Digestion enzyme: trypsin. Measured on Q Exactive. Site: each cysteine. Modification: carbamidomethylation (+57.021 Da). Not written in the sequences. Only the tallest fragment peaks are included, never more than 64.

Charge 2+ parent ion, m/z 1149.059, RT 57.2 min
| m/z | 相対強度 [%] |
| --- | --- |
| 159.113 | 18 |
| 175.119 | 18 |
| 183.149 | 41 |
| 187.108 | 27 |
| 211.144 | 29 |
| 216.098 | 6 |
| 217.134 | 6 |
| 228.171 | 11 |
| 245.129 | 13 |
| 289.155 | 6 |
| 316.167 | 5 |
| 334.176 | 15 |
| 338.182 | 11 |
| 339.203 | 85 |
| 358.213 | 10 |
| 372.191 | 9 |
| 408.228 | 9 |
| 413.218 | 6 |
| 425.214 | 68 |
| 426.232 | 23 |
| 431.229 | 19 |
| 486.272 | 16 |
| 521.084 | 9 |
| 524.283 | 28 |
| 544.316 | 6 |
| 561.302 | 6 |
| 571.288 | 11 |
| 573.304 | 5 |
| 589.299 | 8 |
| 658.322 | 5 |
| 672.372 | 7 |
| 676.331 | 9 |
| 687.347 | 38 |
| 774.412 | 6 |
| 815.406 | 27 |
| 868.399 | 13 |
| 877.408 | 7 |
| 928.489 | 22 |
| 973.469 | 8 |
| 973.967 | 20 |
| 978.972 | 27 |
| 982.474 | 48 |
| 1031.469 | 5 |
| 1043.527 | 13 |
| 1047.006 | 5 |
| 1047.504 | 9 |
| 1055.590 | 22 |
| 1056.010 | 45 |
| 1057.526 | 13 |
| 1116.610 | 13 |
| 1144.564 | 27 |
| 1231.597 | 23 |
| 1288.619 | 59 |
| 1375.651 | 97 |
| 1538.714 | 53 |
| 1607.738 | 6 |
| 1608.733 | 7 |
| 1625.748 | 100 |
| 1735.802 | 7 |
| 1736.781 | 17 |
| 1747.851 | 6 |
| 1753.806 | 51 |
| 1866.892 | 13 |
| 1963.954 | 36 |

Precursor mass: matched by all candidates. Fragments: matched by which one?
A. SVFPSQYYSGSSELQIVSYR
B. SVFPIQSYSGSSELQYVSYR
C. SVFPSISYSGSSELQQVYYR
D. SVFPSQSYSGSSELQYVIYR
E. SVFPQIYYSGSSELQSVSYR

Option B: SVFPIQSYSGSSELQYVSYR. b and y ions matched in the spectrum: 11 for A, 25 for B, 9 for C, 9 for D and 13 for E.

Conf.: almost certain, 99%
Assigned peaks:
ion	m/z
a2+	159.113
y1+	175.119
int PI-CO	183.149
b2+	187.108
int PI	211.144
int QS	216.098
int FP-CO	217.134
int FP	245.129
b3-H2O+	316.167
b3+	334.176
y2+	338.182
int PIQ	339.203
int FPI	358.213
b4-H2O+	413.218
y3+	425.214
int PIQS	426.232
b4+	431.229
int FPIQ	486.272
y4+	524.283
b5+	544.316
int PIQSY	589.299
b6+	672.372
int PIQSYS	676.331
y5+	687.347
y6+	815.406
y15-H2O++	868.399
y15++	877.408
y7+	928.489
y17-H2O++	973.469
y17-NH3++	973.967
y17++	982.474
y18-H2O++	1047.006
y18-NH3++	1047.504
y18++	1056.010
y8+	1057.526
y9+	1144.564
y10+	1231.597
y11+	1288.619
y12+	1375.651
y13+	1538.714
y14-H2O+	1607.738
y14-NH3+	1608.733
y14+	1625.748
y15-H2O+	1735.802
y15-NH3+	1736.781
y15+	1753.806
y16+	1866.892
y17+	1963.954